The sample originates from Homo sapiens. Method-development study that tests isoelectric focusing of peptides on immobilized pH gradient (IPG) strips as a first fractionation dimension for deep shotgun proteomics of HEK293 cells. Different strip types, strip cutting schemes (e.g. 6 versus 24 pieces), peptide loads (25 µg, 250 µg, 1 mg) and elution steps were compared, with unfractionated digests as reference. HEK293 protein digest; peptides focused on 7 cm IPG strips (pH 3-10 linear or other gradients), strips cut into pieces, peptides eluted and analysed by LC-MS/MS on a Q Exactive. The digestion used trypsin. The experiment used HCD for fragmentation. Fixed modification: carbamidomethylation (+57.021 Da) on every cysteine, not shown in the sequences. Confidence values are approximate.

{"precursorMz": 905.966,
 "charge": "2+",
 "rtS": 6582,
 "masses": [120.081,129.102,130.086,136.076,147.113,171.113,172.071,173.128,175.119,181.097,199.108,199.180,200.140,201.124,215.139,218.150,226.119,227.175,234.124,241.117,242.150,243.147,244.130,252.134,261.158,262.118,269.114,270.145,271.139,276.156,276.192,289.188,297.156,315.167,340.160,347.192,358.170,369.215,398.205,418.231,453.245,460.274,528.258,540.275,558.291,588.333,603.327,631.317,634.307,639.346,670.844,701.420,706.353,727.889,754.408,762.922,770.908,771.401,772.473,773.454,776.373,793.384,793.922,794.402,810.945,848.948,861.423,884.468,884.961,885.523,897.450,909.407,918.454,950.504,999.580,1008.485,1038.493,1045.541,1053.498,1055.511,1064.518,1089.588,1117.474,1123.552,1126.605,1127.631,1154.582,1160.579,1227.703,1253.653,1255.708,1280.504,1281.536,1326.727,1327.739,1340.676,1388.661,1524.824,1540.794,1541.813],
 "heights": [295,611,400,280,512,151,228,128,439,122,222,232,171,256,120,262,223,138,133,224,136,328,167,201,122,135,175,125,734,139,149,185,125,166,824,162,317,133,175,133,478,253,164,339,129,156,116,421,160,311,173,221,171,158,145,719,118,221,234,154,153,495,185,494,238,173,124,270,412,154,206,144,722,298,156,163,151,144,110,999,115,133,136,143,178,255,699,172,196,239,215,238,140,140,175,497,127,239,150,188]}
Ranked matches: {"[Carbamyl]-AGVSISVVHGNLSEEAAK": 0.99}
PTMs: carbamylation on the N-terminus
Calculated mass: 1809.9221 Da
Source protein: Oxygen-dependent coproporphyrinogen-III oxidase, mitochondrial (CPOX, P36551)
Residues: 203-220
Protein's organism: Homo sapiens
Order not shown by the fragments: N11-L12, S13-E14
Labelled peaks:
m/z 147.11: y1
m/z 218.15: y2
m/z 289.19: y3
m/z 418.23: y4
m/z 634.31: y6
m/z 861.42: y8
m/z 918.45: y9
m/z 1055.51: y10
m/z 528.26: y10(2+)
m/z 1154.58: y11
m/z 1253.65: y12
m/z 1340.68: y13
m/z 670.84: y13(2+)
m/z 1540.79: y15
m/z 770.91: y15(2+)
m/z 848.95: y17(2+)
m/z 172.07: b2
m/z 271.14: b3
m/z 358.17: b4
m/z 558.29: b6
m/z 950.50: b10
m/z 129.10: y1-H2O
m/z 130.09: y1-NH3
m/z 200.14: y2-H2O
m/z 201.12: y2-NH3
m/z 1038.49: y10-NH3
m/z 340.16: b4-H2O
m/z 453.25: b5-H2O
m/z 540.28: b6-H2O
m/z 639.35: b7-H2O
m/z 243.15: a3
m/z 897.45: parent-NH3(2+)
m/z 226.12: GVS-H2O internal
m/z 244.13: GVS internal
m/z 297.16: NLS-H2O internal
m/z 315.17: NLS internal